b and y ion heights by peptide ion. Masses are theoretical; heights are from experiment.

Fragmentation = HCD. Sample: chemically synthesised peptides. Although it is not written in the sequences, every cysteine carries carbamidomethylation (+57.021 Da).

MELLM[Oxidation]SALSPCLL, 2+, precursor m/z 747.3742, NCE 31
132.102 5 y1
245.186 32 y2
261.090 32 b2
374.174 37 b3
405.217 16 y3
487.258 18 b4
502.269 100 y4
589.301 22 y5
792.363 26 b7
905.447 22 b8
992.479 31 b9
1249.562 13 b11

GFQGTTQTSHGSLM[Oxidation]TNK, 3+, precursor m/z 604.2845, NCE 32
131.081 2 y2^2
147.113 16 y1
205.097 48 b2
261.156 19 y2
333.156 11 b3
362.203 18 y3
390.177 4 b4
452.221 16 y8^2
491.225 3 b5
495.737 5 y9^2
509.239 19 y4
546.261 26 y10^2
592.273 4 b6
610.290 13 y11^2
622.323 5 y5
651.807 7 b13^2
660.814 30 y12^2
709.355 10 y6
711.338 19 y13^2
739.849 100 y14^2
766.376 29 y7
803.878 14 y15^2
903.435 17 y8
990.467 15 y9
1091.515 13 y10
1219.574 4 y11

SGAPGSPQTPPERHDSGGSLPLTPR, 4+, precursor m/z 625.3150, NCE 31
145.061 47 b2
175.119 6 y1
216.098 27 b3
272.172 4 y2
292.182 62 y5^2
313.151 4 b4
348.724 3 y6^2
373.219 12 y3
457.204 3 b6
467.229 7 b14^3
486.303 12 y4
540.281 3 y15^3
553.589 3 b17^3
554.257 3 b7
572.632 12 y16^3
583.356 100 y5
606.315 22 y17^3
681.352 28 y19^3
696.440 2 y6
710.363 5 y20^3
729.370 5 y21^3
761.721 69 y22^3
809.918 12 y15^2
829.880 8 b17^2
858.445 54 y16^2
901.906 4 b19^2
908.969 14 y17^2
984.547 4 y10
1021.524 8 y19^2
1093.551 4 y21^2

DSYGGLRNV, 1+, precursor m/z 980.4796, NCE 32
232.129 2 y2
388.230 3 y3
423.151 2 b4
480.173 7 b5
558.336 2 y5
593.257 4 b6
615.357 3 y6
749.358 15 b7
778.421 3 y7
863.401 9 b8
865.453 100 y8

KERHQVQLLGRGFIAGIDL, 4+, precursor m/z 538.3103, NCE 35
132.102 56 y1
247.129 43 y2
276.156 2 b4^2
340.185 6 b5^2
389.720 14 b6^2
414.246 3 b3
453.749 17 b7^2
468.272 1 b12^3
510.291 13 b8^2
517.295 18 b13^3
551.305 3 b4
554.990 17 b14^3
566.833 5 b9^2
578.669 24 b15^3
579.665 3 y16^3
597.676 33 b16^3
635.371 2 b17^3
673.394 2 b11^2
673.713 7 b18^3
674.713 2 y18^3
679.363 3 b5
701.905 2 b12^2
775.439 19 b13^2
778.432 3 b6
831.981 18 b14^2
867.500 11 b15^2
868.994 1 y16^2
896.010 100 b16^2
947.044 1 y17^2

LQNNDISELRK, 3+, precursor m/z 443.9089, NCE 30
147.113 35 y1
242.150 28 b2
303.214 9 y2
316.690 13 y5^2
356.193 5 b3
373.232 11 y6^2
416.298 18 y3
430.745 7 y7^2
470.236 9 b4
487.767 16 y8^2
544.788 52 y9^2
585.263 29 b5
592.307 6 b10^2
608.818 14 y10^2
632.373 100 y5
745.457 20 y6
860.484 16 y7
974.527 6 y8

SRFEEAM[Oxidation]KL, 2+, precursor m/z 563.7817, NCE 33
132.102 4 y1
244.140 8 b2
260.197 50 y2
325.151 3 b5^2
360.669 7 b6^2
391.209 3 b3
407.232 6 y3
434.187 4 b7^2
478.269 5 y4
498.234 3 b8^2
520.251 21 b4
649.294 55 b5
720.331 97 b6
867.367 100 b7
883.423 4 y7
995.461 6 b8

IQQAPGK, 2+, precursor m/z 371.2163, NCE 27
147.113 4 y1
242.150 46 b2
314.674 2 y6^2
500.283 100 y5
628.341 38 y6

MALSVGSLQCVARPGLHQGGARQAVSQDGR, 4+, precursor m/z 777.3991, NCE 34
175.119 6 y1
203.085 42 b2
232.140 43 y2
316.169 13 b3
403.201 7 b4
502.269 1 b5
601.305 2 y12^2
665.335 2 y13^2
687.355 2 b13^2
687.367 2 y20^3
732.363 2 y7
733.864 2 y14^2
740.710 7 y21^3
783.396 10 y22^3
821.091 7 y23^3
850.102 15 y24^3
860.422 5 y8
867.443 11 y17^2
869.109 100 y25^3
902.132 37 y26^3
931.142 60 y27^3
968.837 24 y28^3
992.516 8 y29^3
1047.496 3 b10
1188.113 10 b23^2

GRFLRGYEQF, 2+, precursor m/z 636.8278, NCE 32
166.086 35 y1
214.130 23 b2
294.145 16 y2
315.695 23 b5^2
361.198 6 b3
423.187 3 y3
425.738 9 b7^2
474.282 13 b4
490.259 100 b8^2
554.288 53 b9^2
608.317 6 y9^2
630.383 8 b5
687.405 1 b6
799.373 8 y6
912.457 17 y7
979.511 5 b8
1059.526 40 y8

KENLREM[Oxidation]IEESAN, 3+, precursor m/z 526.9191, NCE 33
133.061 100 y1
204.098 6 y2
258.145 2 b2
291.130 1 y3
372.188 1 b3
385.711 1 b6^2
459.229 7 b7^2
515.771 10 b8^2
580.292 19 b9^2
641.373 1 b5
644.814 18 b10^2
661.306 1 y11^2
688.330 18 b11^2
723.848 5 b12^2
770.416 1 b6
917.451 2 b7
1030.535 1 b8
1159.578 1 b9

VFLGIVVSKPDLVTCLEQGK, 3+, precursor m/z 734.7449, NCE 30
147.113 11 y1
204.134 7 y2
247.144 3 b2
332.193 8 y3
360.228 9 b3
417.250 15 b4
461.235 4 y4
530.334 5 b5
574.320 4 y5
629.402 3 b6
630.319 3 y11^2
694.366 5 y12^2
734.350 7 y6
734.942 100 b14^2
737.882 4 y13^2
787.416 7 y14^2
835.398 16 y7
836.951 11 y15^2
893.493 4 y16^2
922.003 7 y17^2
934.466 3 y8
1047.550 4 y9
1259.630 21 y11
1474.757 4 y13

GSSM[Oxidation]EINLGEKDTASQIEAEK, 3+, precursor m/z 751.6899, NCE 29
145.061 17 b2
147.113 64 y1
347.193 26 y3
476.235 34 y4
589.319 15 y5
610.312 14 y11^2
621.255 8 b6
703.344 63 y13^2
759.886 40 y14^2
804.410 56 y7
816.907 100 y15^2
873.449 72 y16^2
875.447 37 y8
937.971 93 y17^2
976.495 40 y9
1011.488 28 y18^2
1055.004 16 y19^2
1091.521 40 y10
1219.616 14 y11
1405.681 12 y13

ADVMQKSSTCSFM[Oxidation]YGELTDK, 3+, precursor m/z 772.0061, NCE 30
147.113 23 y1
187.071 25 b2
262.140 28 y2
286.140 71 b3
363.187 40 y3
417.180 13 b4
474.726 4 b9^2
476.271 30 y4
486.721 8 y8^2
545.239 13 b5
560.255 9 y9^2
605.314 10 y5
662.336 80 y6
673.334 5 b6
683.786 9 y11^2
760.366 11 b7
825.399 100 y7
847.398 9 b8
885.390 22 y15^2
948.445 9 b9
949.419 18 y16^2
972.434 69 y8
1014.939 32 y17^2
1064.473 8 y18^2
1119.503 19 y9
1195.508 8 b11
1206.535 24 y10
1366.565 7 y11